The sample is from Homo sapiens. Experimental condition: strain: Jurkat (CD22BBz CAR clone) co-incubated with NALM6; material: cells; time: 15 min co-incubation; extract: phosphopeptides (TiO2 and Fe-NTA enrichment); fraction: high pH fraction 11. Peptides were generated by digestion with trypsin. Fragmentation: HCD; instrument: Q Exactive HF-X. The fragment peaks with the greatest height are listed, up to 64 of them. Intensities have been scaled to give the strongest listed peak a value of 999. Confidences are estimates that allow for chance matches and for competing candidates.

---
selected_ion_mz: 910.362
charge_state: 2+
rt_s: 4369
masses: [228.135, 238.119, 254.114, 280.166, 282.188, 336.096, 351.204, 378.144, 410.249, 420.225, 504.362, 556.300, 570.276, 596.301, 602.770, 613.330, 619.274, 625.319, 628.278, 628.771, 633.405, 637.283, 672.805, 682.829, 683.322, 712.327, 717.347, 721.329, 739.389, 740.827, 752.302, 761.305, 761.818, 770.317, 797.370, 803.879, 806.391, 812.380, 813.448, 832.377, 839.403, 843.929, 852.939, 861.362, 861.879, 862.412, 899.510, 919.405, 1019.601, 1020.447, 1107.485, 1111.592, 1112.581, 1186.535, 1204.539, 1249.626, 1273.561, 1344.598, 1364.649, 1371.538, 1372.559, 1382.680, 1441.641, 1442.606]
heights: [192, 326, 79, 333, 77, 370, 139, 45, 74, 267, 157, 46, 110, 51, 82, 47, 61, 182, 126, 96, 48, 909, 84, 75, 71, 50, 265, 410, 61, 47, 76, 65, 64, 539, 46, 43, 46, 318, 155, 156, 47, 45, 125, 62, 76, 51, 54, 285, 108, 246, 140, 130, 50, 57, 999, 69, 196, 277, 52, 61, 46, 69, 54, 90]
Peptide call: S(+79.97)LPAS(+79.97)PSTSDFC(+57.02)QTR(+6.02)
Confidence in the match: 0.99
Also possible: none close
Modified residues: phosphorylation on S1, phosphorylation on S5, carbamidomethylation on C12 and a heavy SILAC label on R15 | Calculated mass: 1818.6992 Da | From protein: Afadin- and alpha-actinin-binding protein (SSX2IP, Q9Y2D8) | Organism: Homo sapiens | Residues the ladder does not order: S1-L2, T14-R15
Annotated peaks: 280.166 = b3-H3PO4 | 282.188 = y2 | 336.096 = internal PAS(+79.97) | 351.204 = b4-H3PO4 | 378.144 = b3 | 410.249 = y3 | 570.276 = y4 | 602.770 = y10^2 | 637.283 = y11-H3PO4^2 | 672.805 = y12-H3PO4^2 | 717.347 = y5 | 721.329 = y13-H3PO4^2 | 761.305 = y13-H2O^2 | 770.317 = y13^2 | 832.377 = y6 | 861.362 = parent-H3PO4^2 | 919.405 = y7 | 1020.447 = y8 | 1107.485 = y9 | 1186.535 = y10-H2O | 1204.539 = y10 | 1273.561 = y11-H3PO4 | 1344.598 = y12-H3PO4 | 1371.538 = y11 | 1441.641 = y13-H3PO4